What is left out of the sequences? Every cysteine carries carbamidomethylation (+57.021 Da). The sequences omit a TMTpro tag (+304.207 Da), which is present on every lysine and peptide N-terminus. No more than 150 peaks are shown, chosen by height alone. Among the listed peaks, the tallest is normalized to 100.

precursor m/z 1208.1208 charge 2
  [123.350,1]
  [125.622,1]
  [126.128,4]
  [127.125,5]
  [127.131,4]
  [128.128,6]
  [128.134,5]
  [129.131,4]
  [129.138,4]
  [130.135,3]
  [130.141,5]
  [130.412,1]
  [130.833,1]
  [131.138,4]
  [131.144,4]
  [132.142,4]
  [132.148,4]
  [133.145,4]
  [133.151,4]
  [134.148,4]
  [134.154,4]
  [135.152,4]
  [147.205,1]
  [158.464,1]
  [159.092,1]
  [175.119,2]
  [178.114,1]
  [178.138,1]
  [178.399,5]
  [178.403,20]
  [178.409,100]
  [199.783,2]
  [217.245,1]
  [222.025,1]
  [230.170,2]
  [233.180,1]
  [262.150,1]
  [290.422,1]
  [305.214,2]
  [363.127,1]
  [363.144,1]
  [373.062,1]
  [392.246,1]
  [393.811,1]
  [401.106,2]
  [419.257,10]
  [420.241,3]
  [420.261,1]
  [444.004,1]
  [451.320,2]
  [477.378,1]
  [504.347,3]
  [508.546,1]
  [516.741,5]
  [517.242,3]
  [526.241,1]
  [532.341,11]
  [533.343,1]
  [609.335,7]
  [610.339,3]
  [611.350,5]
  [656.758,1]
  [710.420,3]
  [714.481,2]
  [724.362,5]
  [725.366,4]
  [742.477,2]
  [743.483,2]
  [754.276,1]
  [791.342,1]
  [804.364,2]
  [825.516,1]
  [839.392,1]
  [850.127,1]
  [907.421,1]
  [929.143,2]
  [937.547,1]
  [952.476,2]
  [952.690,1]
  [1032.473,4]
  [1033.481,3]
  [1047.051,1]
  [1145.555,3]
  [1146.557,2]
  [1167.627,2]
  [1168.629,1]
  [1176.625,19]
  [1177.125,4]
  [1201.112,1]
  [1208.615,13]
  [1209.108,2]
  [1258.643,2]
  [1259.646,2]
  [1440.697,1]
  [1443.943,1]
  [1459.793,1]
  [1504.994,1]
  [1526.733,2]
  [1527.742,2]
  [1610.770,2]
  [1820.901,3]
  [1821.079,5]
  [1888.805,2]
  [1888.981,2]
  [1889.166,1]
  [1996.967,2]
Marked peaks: 126.128 is reporter | 127.125 is reporter | 127.131 is reporter | 128.128 is reporter | 128.134 is reporter | 129.131 is reporter | 129.138 is reporter | 130.135 is reporter | 130.141 is reporter | 131.138 is reporter | 131.144 is reporter | 132.142 is reporter | 132.148 is reporter | 133.145 is reporter | 133.151 is reporter | 134.148 is reporter | 134.154 is reporter | 135.152 is reporter | 175.119 is y1 | 262.150 is y2 | 305.214 is whole tag | 419.257 is b1 | 420.261 is b1 iso1 | 504.347 is a2 | 532.341 is b2 | 533.343 is b2 iso1 | 609.335 is y5 | 610.339 is y5 iso1 | 714.481 is a4 | 724.362 is y6 | 725.366 is y6 iso1 | 742.477 is b4 | 743.483 is b4 iso1 | 825.516 is b5-CH4SO | 839.392 is y7 | 952.476 is y8 | 1526.733 is y14 | 1527.742 is y14 iso1
First choice: NLPIM[Oxidation]STASVEIDDALYSR
How sure: 99%
Monoisotopic mass: 2414.2324 Da; Precursor mass error: -2.2 ppm; Intensity explained: 34%; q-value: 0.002; Organism: Homo sapiens; Order taken from the database: P3-I4, S6-E11, A15-Y17

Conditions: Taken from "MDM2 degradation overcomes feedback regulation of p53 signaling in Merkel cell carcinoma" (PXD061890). The sample derives from Homo sapiens. Enzyme used for proteolysis: trypsin. Precursors were fragmented using HCD; instrument: Orbitrap Fusion Lumos.